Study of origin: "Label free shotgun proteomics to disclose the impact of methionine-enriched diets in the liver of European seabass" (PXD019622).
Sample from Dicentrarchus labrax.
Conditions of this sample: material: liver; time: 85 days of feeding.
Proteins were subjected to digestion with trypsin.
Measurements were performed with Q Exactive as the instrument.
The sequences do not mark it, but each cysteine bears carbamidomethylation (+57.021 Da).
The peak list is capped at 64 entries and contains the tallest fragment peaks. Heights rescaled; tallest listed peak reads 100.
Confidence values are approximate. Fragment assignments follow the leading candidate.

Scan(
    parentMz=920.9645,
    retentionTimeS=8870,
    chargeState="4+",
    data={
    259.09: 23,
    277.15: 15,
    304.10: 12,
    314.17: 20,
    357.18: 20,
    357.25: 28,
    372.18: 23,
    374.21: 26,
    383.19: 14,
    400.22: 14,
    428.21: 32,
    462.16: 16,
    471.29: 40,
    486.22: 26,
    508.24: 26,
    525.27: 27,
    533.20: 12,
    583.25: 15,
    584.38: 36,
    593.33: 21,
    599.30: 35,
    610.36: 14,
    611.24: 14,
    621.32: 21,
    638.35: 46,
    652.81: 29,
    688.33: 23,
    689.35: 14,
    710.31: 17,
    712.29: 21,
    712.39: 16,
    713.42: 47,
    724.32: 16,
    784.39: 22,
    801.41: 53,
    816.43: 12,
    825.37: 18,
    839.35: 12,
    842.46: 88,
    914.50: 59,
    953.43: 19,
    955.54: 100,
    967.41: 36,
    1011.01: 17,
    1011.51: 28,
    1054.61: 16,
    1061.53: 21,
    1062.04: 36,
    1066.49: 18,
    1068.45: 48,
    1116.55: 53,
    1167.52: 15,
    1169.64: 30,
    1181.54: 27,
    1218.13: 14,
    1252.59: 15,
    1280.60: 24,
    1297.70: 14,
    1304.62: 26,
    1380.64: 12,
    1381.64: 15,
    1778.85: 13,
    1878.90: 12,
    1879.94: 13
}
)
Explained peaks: 357.25 (y(3)+ +IPK), 471.29 (y(4)+ +N), 584.38 (y(5)+ +I), 713.42 (y(6)+ +E), 842.46 (y(7)+ +E), 955.54 (y(8)+ +L), 1054.61 (y(9)+ +V), 1169.64 (y(10)+ +D), 1297.70 (y(11)+ +Q), 1011.01 (y(18)++), 1061.53 (y(19)++ +T), 314.17 (b(3)+ +VVD), 428.21 (b(4)+ +N), 525.27 (b(5)+ +P), 638.35 (b(6)+ +I), 801.41 (b(7)+ +Y), 914.50 (b(8)+ +L), 1116.55 (b(10)+ +SD), 1304.62 (b(12)+ +MG), 508.24 (b(5)-NH3+), 621.32 (b(6)-NH3+), 784.39 (b(7)-NH3+), 400.22 (a(4)+), 610.36 (a(6)+), 259.09 (internal EE), 277.15 (internal IY), 304.10 (internal DMG), 357.18 (internal LQD), 372.18 (internal LEE), 374.21 (internal PIY), 486.22 (internal ELQD), 689.35 (internal PIYLSD), 1011.51 (y(18)++ 13C), 1062.04 (y(19)++ 13C)
Ranked matches:
* VVDNPIYLSDMGAALTGAESHELQDVLEEINIPK (confident, 99%)
Mods: none
Formula: C161H258N40O56S
Calculated mass: 3679.8291 Da
Error: -0.1 ppm
Share of listed intensity explained: 65%
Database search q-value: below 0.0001
Organism: Dicentrarchus labrax